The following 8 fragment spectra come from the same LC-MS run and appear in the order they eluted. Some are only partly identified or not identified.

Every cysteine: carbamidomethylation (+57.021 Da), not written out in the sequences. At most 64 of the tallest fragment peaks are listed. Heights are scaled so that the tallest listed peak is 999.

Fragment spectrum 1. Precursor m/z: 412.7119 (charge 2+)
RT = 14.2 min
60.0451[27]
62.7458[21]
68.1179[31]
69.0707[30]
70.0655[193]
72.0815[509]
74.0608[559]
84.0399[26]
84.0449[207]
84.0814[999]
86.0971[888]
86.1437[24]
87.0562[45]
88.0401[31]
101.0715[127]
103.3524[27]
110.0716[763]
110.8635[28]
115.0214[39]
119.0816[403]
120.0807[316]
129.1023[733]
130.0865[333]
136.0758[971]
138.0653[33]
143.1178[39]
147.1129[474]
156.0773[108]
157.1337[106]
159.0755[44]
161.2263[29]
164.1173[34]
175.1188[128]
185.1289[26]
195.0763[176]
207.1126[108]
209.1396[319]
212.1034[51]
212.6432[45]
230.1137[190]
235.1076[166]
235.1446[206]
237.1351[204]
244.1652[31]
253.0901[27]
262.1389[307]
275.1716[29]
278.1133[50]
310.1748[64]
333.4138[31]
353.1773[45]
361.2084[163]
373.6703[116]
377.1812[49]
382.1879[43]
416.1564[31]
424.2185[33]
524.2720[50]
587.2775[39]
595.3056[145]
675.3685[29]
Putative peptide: TQAYVDK
Conf.: 85%
Mods: none | Formula: C36H57N9O13 | Explained intensity: 53%
Peak assignments: immonium V (72.0815) | a1 (74.0608) | immonium Q-NH3 (84.0449) | immonium K-NH3 (84.0814) | immonium D (88.0401) | immonium Q (101.0715) | y1-H2O (129.1023) | y1-NH3 (130.0865) | immonium Y (136.0758) | y1 (147.1129) | b2-H2O (212.1034) | b2 (230.1137) | y2 (262.1389) | y3 (361.2084) | y4 (524.2720) | y5 (595.3056)

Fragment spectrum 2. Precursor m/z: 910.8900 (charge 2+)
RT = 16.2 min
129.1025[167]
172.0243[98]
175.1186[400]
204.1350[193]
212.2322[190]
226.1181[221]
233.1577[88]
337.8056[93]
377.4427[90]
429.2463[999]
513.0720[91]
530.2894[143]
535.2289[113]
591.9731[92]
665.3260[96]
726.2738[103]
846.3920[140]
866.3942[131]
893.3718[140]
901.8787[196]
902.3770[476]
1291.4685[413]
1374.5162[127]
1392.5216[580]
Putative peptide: ECSDDRNEGVETPQGK
Conf.: 90%
Mods: only the fixed ones | Formula: C70H113N23O32S | Explained intensity: 67%
Peak assignments: y1-H2O (129.1025) | y2 (204.1350) | internal-PQ (226.1181) | y4 (429.2463) | y5 (530.2894) | y12^2 (665.3260) | prec-H2O^2 (901.8787) | prec-NH3^2 (902.3770) | b11 (1291.4685) | b12-H2O (1374.5162) | b12 (1392.5216)

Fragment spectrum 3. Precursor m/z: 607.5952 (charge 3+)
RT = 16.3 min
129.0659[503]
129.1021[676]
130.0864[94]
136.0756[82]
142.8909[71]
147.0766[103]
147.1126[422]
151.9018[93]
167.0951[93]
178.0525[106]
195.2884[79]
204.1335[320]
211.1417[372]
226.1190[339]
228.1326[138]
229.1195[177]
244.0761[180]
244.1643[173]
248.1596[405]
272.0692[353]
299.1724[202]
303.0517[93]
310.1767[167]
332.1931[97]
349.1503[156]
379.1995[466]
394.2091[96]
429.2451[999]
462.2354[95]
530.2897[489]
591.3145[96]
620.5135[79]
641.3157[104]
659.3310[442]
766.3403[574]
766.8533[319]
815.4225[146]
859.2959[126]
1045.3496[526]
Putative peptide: ECSDDRNEGVETPQGK
Conf.: 99%
Mods: only the fixed ones | Formula: C70H113N23O32S | Explained intensity: 59%
Peak assignments: y1-H2O (129.1021) | y1-NH3 (130.0864) | y1 (147.1126) | y2 (204.1335) | internal-PQ (226.1190) | internal-VE (229.1195) | b2-H2O (272.0692) | y3 (332.1931) | y4 (429.2451) | y5 (530.2897) | y6-H2O (641.3157) | y6 (659.3310) | y14^2 (766.3403) | y8 (815.4225) | b7-H2O (859.2959) | b9-H2O (1045.3496)

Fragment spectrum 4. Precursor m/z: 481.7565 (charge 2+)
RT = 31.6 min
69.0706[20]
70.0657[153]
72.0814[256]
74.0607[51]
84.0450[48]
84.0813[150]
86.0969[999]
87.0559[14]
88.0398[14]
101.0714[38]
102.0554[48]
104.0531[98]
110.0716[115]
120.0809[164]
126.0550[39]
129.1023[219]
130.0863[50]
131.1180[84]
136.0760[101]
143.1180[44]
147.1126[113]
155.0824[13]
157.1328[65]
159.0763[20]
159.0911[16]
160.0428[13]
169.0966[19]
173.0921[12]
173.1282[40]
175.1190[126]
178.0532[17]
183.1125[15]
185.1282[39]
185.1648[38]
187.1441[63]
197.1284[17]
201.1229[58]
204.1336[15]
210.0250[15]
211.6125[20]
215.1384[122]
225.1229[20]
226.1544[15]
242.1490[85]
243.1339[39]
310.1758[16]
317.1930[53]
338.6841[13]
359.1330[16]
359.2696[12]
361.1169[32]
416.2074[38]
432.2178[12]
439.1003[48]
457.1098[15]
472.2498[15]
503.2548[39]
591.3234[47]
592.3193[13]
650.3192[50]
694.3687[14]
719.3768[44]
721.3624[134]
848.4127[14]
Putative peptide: IQAFADAAR
Conf.: 90%
Mods: none | Formula: C42H67N13O13 | Explained intensity: 42%
Peak assignments: immonium Q-NH3 (84.0450) | immonium L/I (86.0969) | immonium D (88.0398) | immonium Q (101.0714) | immonium F (120.0809) | y1 (175.1190) | b2-NH3 (225.1229) | b2 (242.1490) | y3 (317.1930) | y8-H2O^2 (416.2074) | y4 (432.2178) | y5 (503.2548) | y6 (650.3192) | y7 (721.3624)

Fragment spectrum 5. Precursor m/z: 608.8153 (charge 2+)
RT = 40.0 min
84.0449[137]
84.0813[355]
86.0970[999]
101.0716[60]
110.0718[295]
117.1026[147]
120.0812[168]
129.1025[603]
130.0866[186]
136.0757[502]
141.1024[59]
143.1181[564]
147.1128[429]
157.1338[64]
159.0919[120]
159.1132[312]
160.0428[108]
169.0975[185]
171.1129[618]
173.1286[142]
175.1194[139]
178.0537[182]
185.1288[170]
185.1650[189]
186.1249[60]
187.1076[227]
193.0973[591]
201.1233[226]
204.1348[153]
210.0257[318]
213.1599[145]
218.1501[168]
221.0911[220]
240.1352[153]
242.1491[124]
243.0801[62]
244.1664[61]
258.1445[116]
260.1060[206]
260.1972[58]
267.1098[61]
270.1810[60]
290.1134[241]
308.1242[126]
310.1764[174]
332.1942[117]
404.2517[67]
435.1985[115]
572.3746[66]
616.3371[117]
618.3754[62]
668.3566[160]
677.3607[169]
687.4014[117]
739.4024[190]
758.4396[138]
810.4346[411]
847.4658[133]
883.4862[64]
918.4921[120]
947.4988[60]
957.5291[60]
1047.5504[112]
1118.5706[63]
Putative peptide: YGSAVASYLGTK
Conf.: 60%
Other possibilities: YGSVAASYLGTK (10%)
These differ by one swap of neighbours.
Peak assignments, assuming the first: immonium K-NH3 (84.0813) | immonium L/I (86.0970) | y1-H2O (129.1025) | y1-NH3 (130.0866) | immonium Y (136.0757) | y1 (147.1128) | a2 (193.0973) | b2 (221.0911) | internal-SAV-H2O (240.1352) | internal-AVA (242.1491) | internal-SAV (258.1445) | b3-H2O (290.1134) | b3 (308.1242) | y6 (668.3566) | y7 (739.4024)

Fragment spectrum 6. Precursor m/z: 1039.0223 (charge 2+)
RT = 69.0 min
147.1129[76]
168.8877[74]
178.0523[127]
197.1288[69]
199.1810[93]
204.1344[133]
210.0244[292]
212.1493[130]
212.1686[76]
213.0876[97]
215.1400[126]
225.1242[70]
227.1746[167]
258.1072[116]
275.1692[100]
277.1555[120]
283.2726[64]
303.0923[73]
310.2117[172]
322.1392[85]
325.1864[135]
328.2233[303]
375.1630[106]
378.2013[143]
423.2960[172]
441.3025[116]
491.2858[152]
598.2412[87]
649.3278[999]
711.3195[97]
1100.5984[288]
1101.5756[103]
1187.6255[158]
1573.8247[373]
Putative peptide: EAGIDTGM(+15.99)VSPQLLPNYAGK
Conf.: 90%
Mods: oxidation on M8 | Formula: C90H145N23O31S | Explained intensity: 50%
Peak assignments: y1 (147.1129) | internal-LL-CO (199.1810) | y2 (204.1344) | internal-LL (227.1746) | b3 (258.1072) | y3 (275.1692) | internal-LPN (325.1864) | internal-PNY (375.1630) | y6 (649.3278) | y10 (1100.5984) | y11 (1187.6255) | y15-H2O (1573.8247)

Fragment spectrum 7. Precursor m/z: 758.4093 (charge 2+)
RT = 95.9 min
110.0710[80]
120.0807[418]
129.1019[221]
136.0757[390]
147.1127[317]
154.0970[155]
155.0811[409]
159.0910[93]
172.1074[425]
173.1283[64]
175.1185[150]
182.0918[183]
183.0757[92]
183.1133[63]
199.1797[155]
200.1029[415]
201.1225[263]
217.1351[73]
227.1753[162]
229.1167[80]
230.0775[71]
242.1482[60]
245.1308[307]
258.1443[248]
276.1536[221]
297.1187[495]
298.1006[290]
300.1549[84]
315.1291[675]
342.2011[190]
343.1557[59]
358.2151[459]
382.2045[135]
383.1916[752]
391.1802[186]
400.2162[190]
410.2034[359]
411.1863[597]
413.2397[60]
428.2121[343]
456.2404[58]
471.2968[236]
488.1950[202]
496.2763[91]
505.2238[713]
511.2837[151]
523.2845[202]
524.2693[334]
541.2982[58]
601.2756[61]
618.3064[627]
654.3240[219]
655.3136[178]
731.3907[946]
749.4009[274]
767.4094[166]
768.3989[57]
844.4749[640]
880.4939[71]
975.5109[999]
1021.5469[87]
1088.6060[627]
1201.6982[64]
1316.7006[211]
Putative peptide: QADIIMILINDEK
Conf.: 99%
Mods: none | Formula: C66H114N16O22S | Explained intensity: 82%
Peak assignments: y1-H2O (129.1019) | y1 (147.1127) | a2 (172.1074) | b2-H2O (182.0918) | b2-NH3 (183.0757) | internal-II-CO (199.1797) | b2 (200.1029) | internal-DI-CO (201.1225) | internal-IM-CO (217.1351) | internal-II (227.1753) | internal-DI (229.1167) | internal-ND (230.0775) | internal-IM (245.1308) | y2-H2O (258.1443) | y2 (276.1536) | b3-H2O (297.1187) | b3-NH3 (298.1006) | internal-ADI (300.1549) | b3 (315.1291) | internal-DII (342.2011) | internal-IIM (358.2151) | y3 (391.1802) | a4 (400.2162) | b4-H2O (410.2034) | b4-NH3 (411.1863) | internal-ADII (413.2397) | b4 (428.2121) | internal-LIND (456.2404) | internal-IIMI (471.2968) | y4-NH3 (488.1950) | y4 (505.2238) | b5-H2O (523.2845) | b5-NH3 (524.2693) | b5 (541.2982) | y5-NH3 (601.2756) | y5 (618.3064) | b6-H2O (654.3240) | b6-NH3 (655.3136) | y6 (731.3907) | prec-H2O^2 (749.4009) | b7-H2O (767.4094) | b7-NH3 (768.3989) | y7 (844.4749) | b8-H2O (880.4939) | y8 (975.5109) | y9 (1088.6060) | y10 (1201.6982) | y11 (1316.7006)

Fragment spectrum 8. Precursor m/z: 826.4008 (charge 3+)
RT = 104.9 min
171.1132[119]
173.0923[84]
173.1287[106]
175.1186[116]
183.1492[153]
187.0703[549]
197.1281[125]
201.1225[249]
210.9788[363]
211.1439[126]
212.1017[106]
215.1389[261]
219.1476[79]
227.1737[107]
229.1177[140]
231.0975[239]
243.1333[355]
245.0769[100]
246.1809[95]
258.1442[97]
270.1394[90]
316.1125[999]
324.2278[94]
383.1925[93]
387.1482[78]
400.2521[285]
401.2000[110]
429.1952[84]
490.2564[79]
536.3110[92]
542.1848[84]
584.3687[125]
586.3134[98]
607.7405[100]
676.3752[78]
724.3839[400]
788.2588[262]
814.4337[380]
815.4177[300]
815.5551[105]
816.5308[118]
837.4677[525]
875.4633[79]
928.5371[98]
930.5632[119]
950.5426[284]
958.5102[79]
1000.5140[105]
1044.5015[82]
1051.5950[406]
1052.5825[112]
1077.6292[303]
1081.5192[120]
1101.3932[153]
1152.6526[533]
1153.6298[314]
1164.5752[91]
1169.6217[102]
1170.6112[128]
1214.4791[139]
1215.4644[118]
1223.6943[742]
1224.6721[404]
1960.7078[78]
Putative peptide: GMEHGM(+15.99)EPTDLWFDPLFLVVK
Conf.: 55%
Other possibilities: GM(+15.99)EHGMEPTDLWFDPLFLVVK (20%)
Same sequence; the site is what is uncertain.
Peak assignments, assuming the first: y3^2 (173.1287) | y2 (246.1809) | b11^2 (607.7405) | b7 (788.2588) | y8 (930.5632) | y9 (1077.6292) | b10 (1101.3932) | b11 (1214.4791)

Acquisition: The sample was digested using trypsin. The measurements were made on Q Exactive HF.